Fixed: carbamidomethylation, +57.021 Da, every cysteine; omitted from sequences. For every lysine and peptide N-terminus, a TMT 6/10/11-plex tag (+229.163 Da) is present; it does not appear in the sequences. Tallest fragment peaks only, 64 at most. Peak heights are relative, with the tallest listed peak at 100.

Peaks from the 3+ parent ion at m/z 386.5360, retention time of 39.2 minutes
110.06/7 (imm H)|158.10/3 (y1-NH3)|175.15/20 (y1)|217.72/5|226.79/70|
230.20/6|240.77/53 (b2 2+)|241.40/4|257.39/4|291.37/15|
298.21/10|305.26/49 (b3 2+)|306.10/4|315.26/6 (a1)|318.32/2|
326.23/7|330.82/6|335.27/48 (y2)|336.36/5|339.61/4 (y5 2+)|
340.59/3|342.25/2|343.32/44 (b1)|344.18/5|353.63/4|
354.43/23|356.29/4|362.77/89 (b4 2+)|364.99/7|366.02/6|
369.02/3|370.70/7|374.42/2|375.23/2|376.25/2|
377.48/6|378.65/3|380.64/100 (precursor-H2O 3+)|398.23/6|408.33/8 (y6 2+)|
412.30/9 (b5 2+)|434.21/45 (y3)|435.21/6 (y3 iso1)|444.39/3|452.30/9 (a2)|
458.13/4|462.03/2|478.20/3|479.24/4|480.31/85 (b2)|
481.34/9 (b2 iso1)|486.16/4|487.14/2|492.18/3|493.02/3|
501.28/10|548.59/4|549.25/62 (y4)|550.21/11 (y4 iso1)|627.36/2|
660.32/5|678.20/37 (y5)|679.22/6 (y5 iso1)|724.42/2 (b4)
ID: LHEDVCR - confident
PTMs: only the fixed ones
Bonds covered: 6 of 6
Organism: Paratrimastix pyriformis

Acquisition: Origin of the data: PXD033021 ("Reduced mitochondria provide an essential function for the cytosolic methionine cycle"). Organism(s): Paratrimastix pyriformis. Experimental condition: material: cells; tmt channels: differential centrifugation subcellular fractions (LOPIT). The digestion used trypsin. For these measurements the instrument was Orbitrap Fusion and fragmentation was done by CID. MS2 resolution: low (0.5 m/z tolerance).